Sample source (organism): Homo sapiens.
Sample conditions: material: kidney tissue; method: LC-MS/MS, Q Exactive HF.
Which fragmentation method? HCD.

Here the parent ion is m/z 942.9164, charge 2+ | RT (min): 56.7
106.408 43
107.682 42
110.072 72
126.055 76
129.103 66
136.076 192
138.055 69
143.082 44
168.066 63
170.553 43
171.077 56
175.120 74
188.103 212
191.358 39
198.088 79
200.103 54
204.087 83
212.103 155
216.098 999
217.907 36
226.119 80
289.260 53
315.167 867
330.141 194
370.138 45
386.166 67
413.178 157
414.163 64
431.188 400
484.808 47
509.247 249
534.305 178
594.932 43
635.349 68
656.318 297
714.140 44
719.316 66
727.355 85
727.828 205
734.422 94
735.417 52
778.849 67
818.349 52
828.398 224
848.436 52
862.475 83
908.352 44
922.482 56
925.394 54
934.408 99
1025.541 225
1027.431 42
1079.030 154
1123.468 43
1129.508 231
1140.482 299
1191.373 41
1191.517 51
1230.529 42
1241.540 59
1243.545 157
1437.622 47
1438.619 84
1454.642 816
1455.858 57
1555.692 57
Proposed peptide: NTNTPNNWDTAFGHPQA
Assignment confidence: very high
Calculated mass: 1883.8187 Da; Error: -0.2 ppm; Matched intensity: 65%; Cleavages seen: 10 of 16; Neutral mass: 1883.818 Da; Order taken from the database: N1-T2, P5-N6, W8-D9, G13-H14, P15-A17
Ion assignments: imm. H at 110.072, a2 at 188.103, b2-H2O at 198.088, y2-H2O at 200.103, int PN at 212.103, b2 at 216.098, int PQ at 226.119, y3 at 315.167, b3 at 330.141, b4-H2O at 413.178, b4-NH3 at 414.163, b4 at 431.188, y5 at 509.247, y6 at 656.318, y13-NH3²⁺ at 719.316, y7 at 727.355, y13²⁺ at 727.828, y8 at 828.398, precursor-NH3²⁺ at 934.408, y10 at 1129.508, y11 at 1243.545, y13-NH3 at 1437.622, y13 at 1454.642, y14 at 1555.692